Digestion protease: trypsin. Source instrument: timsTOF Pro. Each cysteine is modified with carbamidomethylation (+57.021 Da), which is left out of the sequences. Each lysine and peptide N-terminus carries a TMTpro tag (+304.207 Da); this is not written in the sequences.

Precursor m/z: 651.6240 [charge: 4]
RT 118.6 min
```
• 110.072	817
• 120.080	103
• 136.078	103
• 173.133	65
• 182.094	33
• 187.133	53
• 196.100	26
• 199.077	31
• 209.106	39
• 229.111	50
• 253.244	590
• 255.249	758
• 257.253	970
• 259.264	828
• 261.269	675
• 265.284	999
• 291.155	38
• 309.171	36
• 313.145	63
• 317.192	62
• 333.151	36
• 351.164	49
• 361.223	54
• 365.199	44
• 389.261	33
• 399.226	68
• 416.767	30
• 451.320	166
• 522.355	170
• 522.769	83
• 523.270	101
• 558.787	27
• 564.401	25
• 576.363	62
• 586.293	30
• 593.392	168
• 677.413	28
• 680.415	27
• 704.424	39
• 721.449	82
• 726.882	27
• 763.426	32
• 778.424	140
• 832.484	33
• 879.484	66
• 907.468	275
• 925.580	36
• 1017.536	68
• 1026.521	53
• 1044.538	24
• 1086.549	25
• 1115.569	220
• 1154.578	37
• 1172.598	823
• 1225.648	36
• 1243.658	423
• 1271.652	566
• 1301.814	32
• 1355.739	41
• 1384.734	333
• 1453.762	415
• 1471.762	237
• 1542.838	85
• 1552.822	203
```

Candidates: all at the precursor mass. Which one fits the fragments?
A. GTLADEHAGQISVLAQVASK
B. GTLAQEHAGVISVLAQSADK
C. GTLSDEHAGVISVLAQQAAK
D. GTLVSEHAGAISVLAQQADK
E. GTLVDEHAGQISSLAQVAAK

Answer: C
Looking at matched b and y ions, we get 2 for A, 2 for B, 15 for C, 2 for D and 4 for E.

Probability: 99%
What each peak is: 110.072 = immonium H, 361.223 = y4^2+, 451.320 = y1, 522.355 = y2, 522.769 = b7^2+, 523.270 = b7^2+ M+1, 576.363 = b3, 593.392 = y3, 704.424 = y4-17, 721.449 = y4, 778.424 = b5, 832.484 = y5-17, 907.468 = b6, 1026.521 = b7-18, 1044.538 = b7, 1115.569 = b8, 1154.578 = b9-18, 1172.598 = b9, 1243.658 = a10, 1271.652 = b10, 1384.734 = b11, 1453.762 = b12-18, 1471.762 = b12, 1552.822 = b13-18